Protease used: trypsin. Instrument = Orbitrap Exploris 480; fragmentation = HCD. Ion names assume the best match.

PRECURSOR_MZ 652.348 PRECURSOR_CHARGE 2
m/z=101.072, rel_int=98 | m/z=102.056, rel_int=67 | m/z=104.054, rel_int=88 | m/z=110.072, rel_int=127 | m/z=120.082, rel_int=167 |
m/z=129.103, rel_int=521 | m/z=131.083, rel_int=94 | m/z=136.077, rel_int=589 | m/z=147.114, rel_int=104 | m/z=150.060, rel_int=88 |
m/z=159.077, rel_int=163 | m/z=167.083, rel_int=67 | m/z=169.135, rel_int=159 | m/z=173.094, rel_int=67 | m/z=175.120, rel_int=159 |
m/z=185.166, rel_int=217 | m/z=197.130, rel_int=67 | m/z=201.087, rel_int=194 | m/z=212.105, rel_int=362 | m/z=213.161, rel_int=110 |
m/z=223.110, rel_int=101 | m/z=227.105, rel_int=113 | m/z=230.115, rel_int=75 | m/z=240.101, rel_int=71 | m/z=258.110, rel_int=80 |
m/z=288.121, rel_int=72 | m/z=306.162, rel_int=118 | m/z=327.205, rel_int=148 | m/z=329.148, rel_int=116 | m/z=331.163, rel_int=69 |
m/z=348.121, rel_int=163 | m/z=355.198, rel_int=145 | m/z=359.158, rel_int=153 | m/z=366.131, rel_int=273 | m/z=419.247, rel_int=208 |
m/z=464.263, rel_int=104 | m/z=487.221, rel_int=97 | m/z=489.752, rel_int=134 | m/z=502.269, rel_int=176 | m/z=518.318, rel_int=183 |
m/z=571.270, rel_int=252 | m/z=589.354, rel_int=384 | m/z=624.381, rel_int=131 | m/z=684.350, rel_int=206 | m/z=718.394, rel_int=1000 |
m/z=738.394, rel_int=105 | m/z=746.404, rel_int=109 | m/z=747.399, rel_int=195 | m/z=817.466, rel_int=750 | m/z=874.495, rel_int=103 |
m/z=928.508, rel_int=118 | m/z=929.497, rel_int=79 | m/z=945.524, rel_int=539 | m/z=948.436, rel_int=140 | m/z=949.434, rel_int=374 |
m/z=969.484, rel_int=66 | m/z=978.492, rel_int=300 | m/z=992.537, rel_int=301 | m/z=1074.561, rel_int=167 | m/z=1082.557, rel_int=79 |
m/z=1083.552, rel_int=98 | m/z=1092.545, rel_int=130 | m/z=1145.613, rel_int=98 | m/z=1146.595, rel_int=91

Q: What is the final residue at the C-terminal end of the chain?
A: Residue: arginine (R).

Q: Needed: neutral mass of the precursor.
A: 1302.681 Da, where the mass equals 2 times (m/z − 1.00728).

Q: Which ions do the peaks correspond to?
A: y1 +R (175.120), y2 +M (306.162), y3 +I (419.247), y4 +V (518.318), y5 +A (589.354), y6 +E (718.394), y7 +V (817.466), y8 +Q (945.524), y9 +E (1074.561), y10 +A (1145.613), b2 +AS (159.077), b3 +A (230.115), b4 +E (359.158), b5 +Q (487.221), y8-NH3 (928.508), y8-H2O^2+ (464.263), b3-H2O (212.105), a2 (131.083), a4 (331.163), AE-CO internal (173.094), VI-CO internal (185.166), AE internal (201.087), VI internal (213.161), EQ-H2O internal (240.101), EQ internal (258.110), SAE internal (288.121), AEQ internal (329.148), immonium Q (101.072), immonium E (102.056), immonium M (104.054)

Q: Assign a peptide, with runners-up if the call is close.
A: ASAEQVEAVIMR
Assignment confidence: 0.90

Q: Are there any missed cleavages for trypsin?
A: None were missed.

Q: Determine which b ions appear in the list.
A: b2, b3, b4 and b5.

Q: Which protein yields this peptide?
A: 3-deoxy-D-arabinoheptulosonate-7-phosphate synthase (SAMN02745219_00384, A0A1M6BBX5, Desulfofundulus thermosubterraneus), residues 9 to 20.